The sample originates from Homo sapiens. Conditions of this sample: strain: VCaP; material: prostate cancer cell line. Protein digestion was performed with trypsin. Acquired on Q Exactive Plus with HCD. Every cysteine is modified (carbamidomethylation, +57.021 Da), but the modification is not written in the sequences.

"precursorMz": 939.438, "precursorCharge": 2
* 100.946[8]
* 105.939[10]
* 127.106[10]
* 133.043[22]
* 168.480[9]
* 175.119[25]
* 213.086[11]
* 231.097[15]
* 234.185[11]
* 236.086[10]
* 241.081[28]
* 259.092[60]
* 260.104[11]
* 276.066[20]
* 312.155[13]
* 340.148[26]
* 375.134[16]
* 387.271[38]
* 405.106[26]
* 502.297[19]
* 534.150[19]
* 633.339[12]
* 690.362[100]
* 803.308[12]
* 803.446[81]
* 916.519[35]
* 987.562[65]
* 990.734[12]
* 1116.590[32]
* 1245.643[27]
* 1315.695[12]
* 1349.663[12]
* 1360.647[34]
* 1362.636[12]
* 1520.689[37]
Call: EEVCDEEALLGMDLVR (confidence 99%)
Mods: only the fixed ones; Chemical formula: C77H128N20O30S2; Bond coverage: 12 of 15; Organism: Homo sapiens; Residues the ladder does not order: C4-D5, L14-V15
Peak annotations: 133.043 immonium C(cam), 175.119 y1, 231.097 a2, 241.081 b2-H2O, 259.092 b2, 260.104 internal VC, 276.066 internal CD, 340.148 b3-H2O, 375.134 internal VCD, 387.271 y3, 405.106 internal CDE, 502.297 y4, 534.150 internal CDEE, 633.339 y5, 690.362 y6, 803.446 y7, 916.519 y8, 987.562 y9, 1116.590 y10, 1245.643 y11, 1520.689 y13